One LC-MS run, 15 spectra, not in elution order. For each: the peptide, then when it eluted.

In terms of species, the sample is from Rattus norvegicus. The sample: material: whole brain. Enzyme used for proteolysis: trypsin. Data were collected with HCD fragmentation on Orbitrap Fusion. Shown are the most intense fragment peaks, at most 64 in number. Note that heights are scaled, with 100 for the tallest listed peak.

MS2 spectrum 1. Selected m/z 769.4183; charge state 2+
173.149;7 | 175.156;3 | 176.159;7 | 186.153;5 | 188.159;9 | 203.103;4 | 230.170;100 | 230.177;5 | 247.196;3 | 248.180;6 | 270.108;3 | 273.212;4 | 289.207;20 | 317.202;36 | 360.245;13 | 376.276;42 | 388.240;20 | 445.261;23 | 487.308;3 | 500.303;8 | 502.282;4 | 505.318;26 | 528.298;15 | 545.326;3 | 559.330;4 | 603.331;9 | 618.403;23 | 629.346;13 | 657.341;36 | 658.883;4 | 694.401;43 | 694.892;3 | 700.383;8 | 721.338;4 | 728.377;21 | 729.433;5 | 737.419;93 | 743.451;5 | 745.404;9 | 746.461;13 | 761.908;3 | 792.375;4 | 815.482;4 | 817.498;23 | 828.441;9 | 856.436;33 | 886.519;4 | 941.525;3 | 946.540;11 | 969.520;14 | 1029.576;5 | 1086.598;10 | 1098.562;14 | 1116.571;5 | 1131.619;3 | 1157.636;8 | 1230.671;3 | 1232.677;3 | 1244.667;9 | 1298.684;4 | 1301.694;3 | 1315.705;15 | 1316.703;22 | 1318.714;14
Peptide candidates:
  [TMT6plex]-SAGM[Oxidation]EAQLEK[TMT6plex]	0.99
Matched peaks: tag ion 230.17; a1 289.21; b1 317.20; a2 360.25; y1 376.28; b2 388.24; b3 445.26; y2-H2O 487.31; y2 505.32; b4-CH4SO 528.30; y3 618.40; b5-CH4SO 657.34; b5 721.34; b6-CH4SO 728.38; y4-NH3 729.43; p-CH4SO++ 737.42; y4 746.46; b6 792.38; y5 817.50; b7-CH4SO 856.44; y6 946.54; b8-CH4SO 969.52; y7-CH4SO 1029.58; y8-CH4SO 1086.60; b9-CH4SO 1098.56; y9-CH4SO 1157.64
Recorded at 19.7 min

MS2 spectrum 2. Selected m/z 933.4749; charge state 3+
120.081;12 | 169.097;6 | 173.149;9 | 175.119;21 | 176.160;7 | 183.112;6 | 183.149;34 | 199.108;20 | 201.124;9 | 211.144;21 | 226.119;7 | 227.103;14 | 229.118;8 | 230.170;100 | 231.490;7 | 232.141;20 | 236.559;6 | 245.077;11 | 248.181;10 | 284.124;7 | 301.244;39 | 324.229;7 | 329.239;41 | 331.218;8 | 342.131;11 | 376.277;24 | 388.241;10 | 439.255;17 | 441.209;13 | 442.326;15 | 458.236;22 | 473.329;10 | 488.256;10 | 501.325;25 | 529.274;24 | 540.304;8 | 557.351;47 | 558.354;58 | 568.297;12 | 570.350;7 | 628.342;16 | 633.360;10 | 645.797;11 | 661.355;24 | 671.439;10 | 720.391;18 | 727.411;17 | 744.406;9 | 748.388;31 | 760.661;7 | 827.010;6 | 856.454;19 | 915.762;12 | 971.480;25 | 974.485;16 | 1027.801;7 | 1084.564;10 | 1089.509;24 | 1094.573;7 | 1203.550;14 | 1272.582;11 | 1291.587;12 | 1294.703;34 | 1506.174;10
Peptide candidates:
  [TMT6plex]-TGLC[Carbamidomethyl]SPEDNSLTPLLDEVVAPEGR	0.99
Matched peaks: y1 175.12; tag ion 230.17; y2 232.14; int PEG 284.12; int PLL 324.23; b1 331.22; int PED 342.13; b2 388.24; int PLLD 439.26; y4-NH3 441.21; y4 458.24; a3 473.33; b3 501.33; y5 529.27; int PLLDE 568.30; y6 628.34; a4 633.36; b4 661.36; a5 720.39; y7 727.41; b5 748.39; y8 856.45; y9 971.48; b7 974.49; y10 1084.56; b8 1089.51; b9 1203.55; b10-H2O 1272.58; y12 1294.70
Recorded at 59.6 min

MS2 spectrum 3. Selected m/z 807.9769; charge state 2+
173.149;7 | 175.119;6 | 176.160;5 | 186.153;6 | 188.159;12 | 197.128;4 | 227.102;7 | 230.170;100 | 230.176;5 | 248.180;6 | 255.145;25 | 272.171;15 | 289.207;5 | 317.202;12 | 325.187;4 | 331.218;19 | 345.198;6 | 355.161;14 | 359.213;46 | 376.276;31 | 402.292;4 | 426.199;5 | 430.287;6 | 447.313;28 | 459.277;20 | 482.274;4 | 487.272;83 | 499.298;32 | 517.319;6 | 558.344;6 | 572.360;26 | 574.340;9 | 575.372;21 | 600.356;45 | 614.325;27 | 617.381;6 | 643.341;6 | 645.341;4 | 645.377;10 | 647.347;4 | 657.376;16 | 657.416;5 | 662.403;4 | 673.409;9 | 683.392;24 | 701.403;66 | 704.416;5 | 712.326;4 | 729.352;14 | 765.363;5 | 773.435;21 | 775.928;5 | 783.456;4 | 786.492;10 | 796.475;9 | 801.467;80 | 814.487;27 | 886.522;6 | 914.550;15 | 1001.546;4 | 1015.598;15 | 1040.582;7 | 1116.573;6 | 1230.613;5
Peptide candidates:
  [TMT6plex]-EQITLPEQAK[TMT6plex]	0.99
Matched peaks: int PE 227.10; tag ion 230.17; a1 331.22; int PEQ 355.16; b1 359.21; y1 376.28; int PEQA 426.20; y2-NH3 430.29; y2 447.31; a2 459.28; b2 487.27; y7-H2O++ 499.30; y3-NH3 558.34; a3 572.36; y3 575.37; b3 600.36; a4 673.41; b4-H2O 683.39; b4 701.40; y4 704.42; y5-H2O 783.46; a5 786.49; b5-H2O 796.48; y5 801.47; b5 814.49; y6 914.55; y7 1015.60; b7 1040.58
Recorded at 31.0 min

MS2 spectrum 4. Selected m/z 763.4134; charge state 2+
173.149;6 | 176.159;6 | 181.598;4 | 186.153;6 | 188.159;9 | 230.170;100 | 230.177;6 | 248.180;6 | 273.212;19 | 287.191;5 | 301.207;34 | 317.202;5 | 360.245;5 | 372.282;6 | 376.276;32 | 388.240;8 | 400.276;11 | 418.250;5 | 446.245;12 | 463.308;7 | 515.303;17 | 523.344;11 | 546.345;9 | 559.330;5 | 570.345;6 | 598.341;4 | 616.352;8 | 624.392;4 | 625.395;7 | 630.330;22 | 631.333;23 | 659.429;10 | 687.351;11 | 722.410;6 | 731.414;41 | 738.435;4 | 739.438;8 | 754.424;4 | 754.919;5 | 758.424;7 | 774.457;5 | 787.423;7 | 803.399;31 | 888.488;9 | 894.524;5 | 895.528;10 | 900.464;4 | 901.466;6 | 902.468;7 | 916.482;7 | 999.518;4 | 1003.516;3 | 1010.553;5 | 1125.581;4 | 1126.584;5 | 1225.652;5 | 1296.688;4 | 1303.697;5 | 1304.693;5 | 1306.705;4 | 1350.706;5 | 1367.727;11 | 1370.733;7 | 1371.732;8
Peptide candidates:
  [TMT6plex]-SELEDIM[Oxidation]SK[TMT6plex]	0.99
Matched peaks: tag ion 230.17; b1 317.20; y1 376.28; a2 418.25; b2 446.25; y2 463.31; y3-CH4SO 546.35; b3 559.33; y4-CH4SO 659.43; p-CH4SO++ 731.41; y5-CH4SO 774.46; b5 803.40; a6 888.49; b6 916.48; b7-CH4SO 999.52
Another precursor seems to contribute: [TMT6plex]-AVDDGVNTFK[TMT6plex], charge 2, m/z 762.43; its peaks: b2 400.28; b3 515.30; y2 523.34; y3 624.39; b4 630.33; b5 687.35; y4 738.44; y6 894.52; b7 900.46
Recorded at 30.1 min

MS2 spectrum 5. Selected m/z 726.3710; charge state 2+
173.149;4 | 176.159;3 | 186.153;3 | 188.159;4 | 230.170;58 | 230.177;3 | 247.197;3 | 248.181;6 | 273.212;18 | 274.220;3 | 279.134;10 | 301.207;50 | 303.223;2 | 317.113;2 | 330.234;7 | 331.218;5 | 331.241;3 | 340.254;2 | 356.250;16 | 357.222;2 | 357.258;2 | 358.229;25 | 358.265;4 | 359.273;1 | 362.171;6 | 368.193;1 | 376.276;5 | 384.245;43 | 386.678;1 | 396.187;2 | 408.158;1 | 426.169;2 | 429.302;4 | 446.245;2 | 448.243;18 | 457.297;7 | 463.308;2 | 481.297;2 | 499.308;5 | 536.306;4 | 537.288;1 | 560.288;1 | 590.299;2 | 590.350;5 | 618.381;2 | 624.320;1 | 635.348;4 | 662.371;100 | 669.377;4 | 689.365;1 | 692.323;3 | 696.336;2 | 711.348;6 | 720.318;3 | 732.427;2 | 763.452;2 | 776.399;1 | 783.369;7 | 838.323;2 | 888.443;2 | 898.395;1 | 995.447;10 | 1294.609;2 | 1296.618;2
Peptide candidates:
  [TMT6plex]-QVPDSC[Carbamidomethyl]C[Carbamidomethyl]K[TMT6plex]	0.99
Matched peaks: tag ion 230.17; a1 330.23; b1 358.23; y1-H2O 358.27; y1 376.28; a2 429.30; b2 457.30; y2 536.31; b4 669.38; y3 696.34; y4 783.37; y5 898.40; y6 995.45
Recorded at 16.8 min

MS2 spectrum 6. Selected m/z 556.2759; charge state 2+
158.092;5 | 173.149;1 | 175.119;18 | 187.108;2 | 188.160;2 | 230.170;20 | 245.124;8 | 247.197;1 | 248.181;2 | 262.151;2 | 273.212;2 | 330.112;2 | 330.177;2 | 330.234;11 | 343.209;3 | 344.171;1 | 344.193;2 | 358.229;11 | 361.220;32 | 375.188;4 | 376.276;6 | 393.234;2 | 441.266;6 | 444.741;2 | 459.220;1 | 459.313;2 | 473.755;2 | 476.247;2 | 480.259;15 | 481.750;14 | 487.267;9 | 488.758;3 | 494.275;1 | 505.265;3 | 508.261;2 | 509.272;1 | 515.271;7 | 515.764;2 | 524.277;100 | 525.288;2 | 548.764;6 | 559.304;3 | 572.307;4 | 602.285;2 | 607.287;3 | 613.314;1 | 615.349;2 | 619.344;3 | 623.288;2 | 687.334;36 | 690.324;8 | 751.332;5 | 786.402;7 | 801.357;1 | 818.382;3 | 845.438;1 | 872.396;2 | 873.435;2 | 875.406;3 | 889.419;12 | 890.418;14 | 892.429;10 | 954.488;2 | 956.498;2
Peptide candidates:
  [TMT6plex]-QM[Oxidation]MDVSR	0.98
Matched peaks: y1-NH3 158.09; y1 175.12; tag ion 230.17; y2-NH3 245.12; y2 262.15; a1 330.23; y3-H2O 343.21; y3-NH3 344.19; b1 358.23; y3 361.22; b2-CH4SO 441.27; y4-NH3 459.22; y4 476.25; b2 505.27; p-CH4SO++ 524.28; b3-CH4SO 572.31; y5 607.29; b4-CH4SO 687.33; y6-CH4SO 690.32; b4 751.33; b5-CH4SO 786.40; b6-CH4SO 873.44
Recorded at 12.6 min

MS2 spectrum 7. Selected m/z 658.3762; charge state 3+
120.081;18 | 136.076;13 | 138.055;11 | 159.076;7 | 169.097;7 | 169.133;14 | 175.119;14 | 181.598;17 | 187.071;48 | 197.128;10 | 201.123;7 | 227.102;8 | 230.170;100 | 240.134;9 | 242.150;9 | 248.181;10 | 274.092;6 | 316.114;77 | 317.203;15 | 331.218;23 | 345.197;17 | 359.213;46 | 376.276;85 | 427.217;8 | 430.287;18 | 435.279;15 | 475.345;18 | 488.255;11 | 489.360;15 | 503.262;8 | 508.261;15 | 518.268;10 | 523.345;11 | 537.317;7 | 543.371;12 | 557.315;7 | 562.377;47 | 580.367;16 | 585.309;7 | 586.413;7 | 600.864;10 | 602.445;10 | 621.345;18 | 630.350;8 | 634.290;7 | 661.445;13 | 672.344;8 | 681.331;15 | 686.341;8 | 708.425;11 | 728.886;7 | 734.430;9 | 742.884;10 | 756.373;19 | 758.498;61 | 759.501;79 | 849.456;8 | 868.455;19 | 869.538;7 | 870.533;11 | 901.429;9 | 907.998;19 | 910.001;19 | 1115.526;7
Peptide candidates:
  [TMT6plex]-EEERPPEFQLLK[TMT6plex]	0.99
Matched peaks: immonium F 120.08; tag ion 230.17; a1 331.22; b1 359.21; y1 376.28; b5-NH3++ 427.22; b2 488.26; y2 489.36; y8++ 600.86; y3 602.45; b9++ 686.34; y10-H2O++ 734.43; b10++ 742.88; b4-NH3 756.37
Recorded at 37.7 min

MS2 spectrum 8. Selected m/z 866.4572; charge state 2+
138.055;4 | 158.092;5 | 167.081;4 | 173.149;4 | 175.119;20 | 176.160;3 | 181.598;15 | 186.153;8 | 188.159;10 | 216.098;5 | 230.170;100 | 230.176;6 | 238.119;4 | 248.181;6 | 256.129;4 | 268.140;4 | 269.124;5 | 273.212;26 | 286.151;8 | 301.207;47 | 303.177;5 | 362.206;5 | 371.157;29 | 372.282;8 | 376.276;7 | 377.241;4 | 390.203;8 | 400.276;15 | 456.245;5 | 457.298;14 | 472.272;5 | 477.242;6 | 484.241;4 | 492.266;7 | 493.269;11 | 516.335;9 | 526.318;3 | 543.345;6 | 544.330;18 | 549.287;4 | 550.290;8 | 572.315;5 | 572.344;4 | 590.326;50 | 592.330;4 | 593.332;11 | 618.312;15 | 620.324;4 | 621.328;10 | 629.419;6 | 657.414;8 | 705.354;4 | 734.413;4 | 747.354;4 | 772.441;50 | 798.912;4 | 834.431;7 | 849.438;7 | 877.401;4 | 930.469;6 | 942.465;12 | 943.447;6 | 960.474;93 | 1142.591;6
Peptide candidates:
  [TMT6plex]-AVGSLDPSADLSSQR	0.99
Matched peaks: y1-NH3 158.09; y1 175.12; int SQ 216.10; tag ion 230.17; int PSA-H2O 238.12; int PSA 256.13; a1 273.21; y2-NH3 286.15; b1 301.21; y2 303.18; int DPSA 371.16; a2 372.28; b2 400.28; b3 457.30; y4 477.24; int PSADL 484.24; a4 516.34; b4-H2O 526.32; b4 544.33; y5-H2O 572.32; y5 590.33; a5 629.42; b5 657.41; y6 705.35; b6 772.44; y9-H2O 942.47; y9-NH3 943.45; y9 960.47; b10 1142.59
Recorded at 31.8 min

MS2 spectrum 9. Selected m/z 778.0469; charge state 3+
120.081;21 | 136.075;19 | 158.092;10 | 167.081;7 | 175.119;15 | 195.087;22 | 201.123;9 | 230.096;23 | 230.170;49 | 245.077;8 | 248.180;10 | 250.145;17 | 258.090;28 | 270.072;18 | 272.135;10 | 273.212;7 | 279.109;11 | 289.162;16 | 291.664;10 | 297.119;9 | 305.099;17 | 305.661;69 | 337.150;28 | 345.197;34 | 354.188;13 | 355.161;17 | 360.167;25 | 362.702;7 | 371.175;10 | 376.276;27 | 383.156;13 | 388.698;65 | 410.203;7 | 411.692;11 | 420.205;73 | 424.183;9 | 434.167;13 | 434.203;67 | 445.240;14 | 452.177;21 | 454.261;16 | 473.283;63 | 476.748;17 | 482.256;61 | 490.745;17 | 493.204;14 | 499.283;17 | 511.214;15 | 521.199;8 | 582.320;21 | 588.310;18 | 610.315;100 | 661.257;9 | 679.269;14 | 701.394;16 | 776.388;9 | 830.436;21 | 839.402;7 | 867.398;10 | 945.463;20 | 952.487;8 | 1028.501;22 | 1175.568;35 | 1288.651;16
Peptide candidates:
  [TMT6plex]-DHQPC[Carbamidomethyl]IIFM[Oxidation]DEIDAIGGR	0.99
Matched peaks: immonium F 120.08; y1-NH3 158.09; y1 175.12; int PC[Carbamidomethyl]-CO 230.10; tag ion 230.17; int DE 245.08; int PC[Carbamidomethyl] 258.09; y3-NH3 272.14; y3 289.16; b3++ 305.66; b1 345.20; b4++ 354.19; int PC[Carbamidomethyl]I 371.18; b5++ 434.20; a2 454.26; y5 473.28; b2 482.26; b6++ 490.75; a3 582.32; y6 588.31; b3 610.32; y7 701.39; y8 830.44; a5 839.40; b5 867.40; y9 945.46; y10-CH4SO 1028.50; y11-CH4SO 1175.57; y12-CH4SO 1288.65
Recorded at 48.9 min

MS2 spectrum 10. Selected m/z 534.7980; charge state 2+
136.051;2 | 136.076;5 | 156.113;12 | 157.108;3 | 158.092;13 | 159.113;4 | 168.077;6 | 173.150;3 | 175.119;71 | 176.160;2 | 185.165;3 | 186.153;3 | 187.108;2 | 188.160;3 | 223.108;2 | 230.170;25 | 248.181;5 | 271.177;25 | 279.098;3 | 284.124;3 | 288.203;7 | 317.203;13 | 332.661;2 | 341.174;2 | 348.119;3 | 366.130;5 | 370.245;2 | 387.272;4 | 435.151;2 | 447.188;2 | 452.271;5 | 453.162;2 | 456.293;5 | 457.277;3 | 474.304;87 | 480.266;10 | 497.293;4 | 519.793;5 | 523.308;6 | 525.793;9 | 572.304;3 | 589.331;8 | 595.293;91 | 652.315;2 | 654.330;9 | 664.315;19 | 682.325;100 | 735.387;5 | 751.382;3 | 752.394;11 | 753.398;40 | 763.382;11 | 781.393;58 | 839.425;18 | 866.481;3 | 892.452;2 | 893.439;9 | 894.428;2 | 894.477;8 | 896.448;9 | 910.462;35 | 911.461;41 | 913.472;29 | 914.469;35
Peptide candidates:
  [TMT6plex]-SYDSVIR	0.99
Matched peaks: immonium Y 136.08; y1-H2O 157.11; y1-NH3 158.09; int SV-CO 159.11; y1 175.12; int SV 187.11; tag ion 230.17; y2-NH3 271.18; int YD 279.10; y2 288.20; b1 317.20; int YDS-H2O 348.12; int YDS 366.13; y3-NH3 370.25; y3 387.27; a2 452.27; y4-H2O 456.29; y4-NH3 457.28; y4 474.30; b2 480.27; p-H2O++ 525.79; y5-NH3 572.30; y5 589.33; b3 595.29; a4 654.33; b4-H2O 664.32; b4 682.33; y6 752.39; a5 753.40; b5-H2O 763.38; b5 781.39; a6 866.48; b6 894.48
Recorded at 22.1 min

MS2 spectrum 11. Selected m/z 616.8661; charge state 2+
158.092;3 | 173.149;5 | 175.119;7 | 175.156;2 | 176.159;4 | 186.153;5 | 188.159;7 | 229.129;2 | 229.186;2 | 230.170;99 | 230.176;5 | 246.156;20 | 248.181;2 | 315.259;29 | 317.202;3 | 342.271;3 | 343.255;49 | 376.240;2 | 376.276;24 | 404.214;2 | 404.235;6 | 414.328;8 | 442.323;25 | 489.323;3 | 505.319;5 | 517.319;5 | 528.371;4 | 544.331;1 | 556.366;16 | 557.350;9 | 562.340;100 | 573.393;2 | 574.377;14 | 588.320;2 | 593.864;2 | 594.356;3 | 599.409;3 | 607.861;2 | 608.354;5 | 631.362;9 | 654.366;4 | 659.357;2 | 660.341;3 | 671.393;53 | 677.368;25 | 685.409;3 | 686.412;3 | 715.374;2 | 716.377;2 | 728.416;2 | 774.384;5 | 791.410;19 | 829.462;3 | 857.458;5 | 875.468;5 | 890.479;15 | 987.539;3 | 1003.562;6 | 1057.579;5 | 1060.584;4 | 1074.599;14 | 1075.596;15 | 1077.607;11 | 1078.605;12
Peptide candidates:
  [TMT6plex]-IVDNGEK[TMT6plex]	0.99
Matched peaks: tag ion 230.17; a1 315.26; b1 343.26; y1 376.28; a2 414.33; b2 442.32; y2 505.32; y3-H2O 544.33; b3 557.35; y3 562.34; p-H2O++ 607.86; p-NH3++ 608.35; b4-NH3 654.37; y4-NH3 659.36; b4 671.39; b5 728.42; y5-NH3 774.38; y5 791.41; a6 829.46; b6 857.46; y6 890.48
Another precursor seems to contribute: [TMT6plex]-SSLPAVSDAR, charge 2, m/z 616.35; its peaks: y1 175.12; y2 246.16; b2 404.24; b3 517.32; b5 685.41; y7 715.37; b9 1057.58
Recorded at 21.3 min

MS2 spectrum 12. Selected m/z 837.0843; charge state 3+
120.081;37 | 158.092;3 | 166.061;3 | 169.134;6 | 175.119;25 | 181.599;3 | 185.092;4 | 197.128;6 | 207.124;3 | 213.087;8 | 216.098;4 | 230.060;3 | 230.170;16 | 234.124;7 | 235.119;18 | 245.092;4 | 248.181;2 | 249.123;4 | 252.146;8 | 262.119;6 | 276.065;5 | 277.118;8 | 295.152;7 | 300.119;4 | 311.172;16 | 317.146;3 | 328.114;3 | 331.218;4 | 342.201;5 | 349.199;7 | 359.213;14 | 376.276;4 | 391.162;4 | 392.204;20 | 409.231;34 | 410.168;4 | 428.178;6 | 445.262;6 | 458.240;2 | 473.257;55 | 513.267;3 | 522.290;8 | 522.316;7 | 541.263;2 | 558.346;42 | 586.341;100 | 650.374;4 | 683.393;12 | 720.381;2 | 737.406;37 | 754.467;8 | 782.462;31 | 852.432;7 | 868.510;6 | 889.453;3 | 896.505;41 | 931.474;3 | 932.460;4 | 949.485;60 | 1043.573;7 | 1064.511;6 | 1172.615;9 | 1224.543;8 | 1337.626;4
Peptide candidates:
  [TMT6plex]-ENLPVNFELC[Carbamidomethyl]DPDSQLPHR	0.99
Matched peaks: immonium F 120.08; y1-NH3 158.09; int PV-CO 169.13; y1 175.12; int DP-CO 185.09; int PV 197.13; int PH-CO 207.12; int DP 213.09; int SQ 216.10; tag ion 230.17; int NF-CO 234.12; int PH 235.12; int FE-CO 249.12; int NF 262.12; int C[Carbamidomethyl]D 276.07; int FE 277.12; y2-NH3 295.15; int PDS 300.12; int PVN 311.17; int DPD 328.11; a1 331.22; b1 359.21; int NFE 391.16; y3-NH3 392.20; y3 409.23; int PDSQ 428.18; a2 445.26; int PVNF 458.24; b2 473.26; y4 522.32; int PDSQL 541.26; a3 558.35; b3 586.34; y5 650.37; b4 683.39; y6-NH3 720.38; y6 737.41; a5 754.47; b5 782.46; y7 852.43; a6 868.51; b6 896.51; y8-H2O 931.47; y8-NH3 932.46; y8 949.49; b7 1043.57; y9 1064.51; b8 1172.62; y10 1224.54; y11 1337.63
Recorded at 43.8 min

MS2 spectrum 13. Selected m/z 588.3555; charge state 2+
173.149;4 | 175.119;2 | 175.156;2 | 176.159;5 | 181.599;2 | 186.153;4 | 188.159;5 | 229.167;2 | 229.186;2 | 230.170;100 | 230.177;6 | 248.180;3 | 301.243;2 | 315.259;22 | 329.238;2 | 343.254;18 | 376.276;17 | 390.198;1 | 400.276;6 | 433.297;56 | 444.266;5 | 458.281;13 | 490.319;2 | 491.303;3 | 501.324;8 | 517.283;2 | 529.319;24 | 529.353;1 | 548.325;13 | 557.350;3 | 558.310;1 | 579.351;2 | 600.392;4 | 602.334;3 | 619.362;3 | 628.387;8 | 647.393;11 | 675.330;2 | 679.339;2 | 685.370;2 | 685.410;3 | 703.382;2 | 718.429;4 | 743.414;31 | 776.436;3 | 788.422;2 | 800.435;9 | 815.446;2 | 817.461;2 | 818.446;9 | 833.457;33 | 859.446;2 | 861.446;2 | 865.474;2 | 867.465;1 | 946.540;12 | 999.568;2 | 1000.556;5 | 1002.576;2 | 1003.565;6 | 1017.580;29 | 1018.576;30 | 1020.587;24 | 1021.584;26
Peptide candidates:
  [TMT6plex]-IGEVDGK[TMT6plex]	0.85
  [TMT6plex]-LGEVDGK[TMT6plex]	0.10
Matched peaks (best match): tag ion 230.17; a1 315.26; b1 343.25; y1 376.28; b2 400.28; y2 433.30; a3 501.32; b3 529.32; y3 548.33; p-H2O++ 579.35; a4 600.39; b4 628.39; y4 647.39; b5 743.41; y5 776.44; b6 800.44; y6-H2O 815.45; y6 833.46
Recorded at 24.2 min

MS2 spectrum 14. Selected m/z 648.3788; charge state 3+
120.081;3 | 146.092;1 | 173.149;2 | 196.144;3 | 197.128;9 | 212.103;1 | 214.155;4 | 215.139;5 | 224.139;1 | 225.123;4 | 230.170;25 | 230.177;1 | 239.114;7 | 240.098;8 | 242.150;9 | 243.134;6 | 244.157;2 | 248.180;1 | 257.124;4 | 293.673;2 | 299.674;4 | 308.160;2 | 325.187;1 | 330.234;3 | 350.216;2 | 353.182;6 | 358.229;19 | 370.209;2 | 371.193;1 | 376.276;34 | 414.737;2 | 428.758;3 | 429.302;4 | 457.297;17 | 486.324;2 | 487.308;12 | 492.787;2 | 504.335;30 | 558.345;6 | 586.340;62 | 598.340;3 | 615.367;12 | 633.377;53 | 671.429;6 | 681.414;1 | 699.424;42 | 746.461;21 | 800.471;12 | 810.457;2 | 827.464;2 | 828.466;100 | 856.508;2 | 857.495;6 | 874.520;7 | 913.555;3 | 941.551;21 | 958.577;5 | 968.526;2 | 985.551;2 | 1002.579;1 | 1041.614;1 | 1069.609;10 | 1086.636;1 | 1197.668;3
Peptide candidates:
  [TMT6plex]-QVELELQQIEQK[TMT6plex]	0.99
Matched peaks: int LQ-CO 214.16; int EL-CO 215.14; int EL-H2O 225.12; tag ion 230.17; int LQ 242.15; int EL 243.13; y2-NH3++ 244.16; int QQ 257.12; a1 330.23; int ELQ-H2O 353.18; b1 358.23; int LQQ 370.21; int ELQ 371.19; y1 376.28; y5-H2O++ 428.76; a2 429.30; b2 457.30; y2-H2O 486.32; y2-NH3 487.31; y6-H2O++ 492.79; y2 504.34; b3 586.34; y3-H2O 615.37; y3 633.38; a4 671.43; b4-H2O 681.41; b4 699.42; y4 746.46; a5 800.47; b5-H2O 810.46; b5 828.47; y5-H2O 856.51; y5-NH3 857.50; y5 874.52; a6 913.56; b6 941.55; y6-NH3 985.55; y6 1002.58; a7 1041.61; b7 1069.61; b8 1197.67
Recorded at 44.8 min

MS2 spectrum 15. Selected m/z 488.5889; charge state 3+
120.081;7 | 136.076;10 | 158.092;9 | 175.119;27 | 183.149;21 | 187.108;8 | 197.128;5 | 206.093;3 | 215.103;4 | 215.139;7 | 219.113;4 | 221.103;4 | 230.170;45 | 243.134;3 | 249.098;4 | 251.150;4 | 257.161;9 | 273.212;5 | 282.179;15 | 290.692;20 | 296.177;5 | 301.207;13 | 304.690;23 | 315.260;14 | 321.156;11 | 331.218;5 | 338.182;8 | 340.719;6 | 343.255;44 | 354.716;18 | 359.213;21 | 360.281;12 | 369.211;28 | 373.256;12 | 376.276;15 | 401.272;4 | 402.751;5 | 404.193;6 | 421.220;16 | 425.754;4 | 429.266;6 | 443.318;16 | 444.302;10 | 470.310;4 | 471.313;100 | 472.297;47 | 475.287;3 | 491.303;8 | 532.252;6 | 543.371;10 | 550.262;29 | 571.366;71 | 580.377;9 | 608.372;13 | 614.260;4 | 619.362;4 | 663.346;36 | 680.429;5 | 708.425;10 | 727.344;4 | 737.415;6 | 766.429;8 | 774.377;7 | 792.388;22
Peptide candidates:
  [TMT6plex]-LQHEIEM[Oxidation]YR	0.99
Matched peaks: immonium Y 136.08; y1-NH3 158.09; y1 175.12; tag ion 230.17; b3-NH3++ 296.18; b3++ 304.69; a1 315.26; y2-NH3 321.16; y2 338.18; b1 343.26; b4++ 369.21; y3-CH4SO 421.22; b5++ 425.75; a2 443.32; b2 471.31; y4-CH4SO 550.26; a3 580.38; b3 608.37; y4 614.26; y5-CH4SO 663.35; y5 727.34; b4 737.42; y6-CH4SO 792.39
Recorded at 24.7 min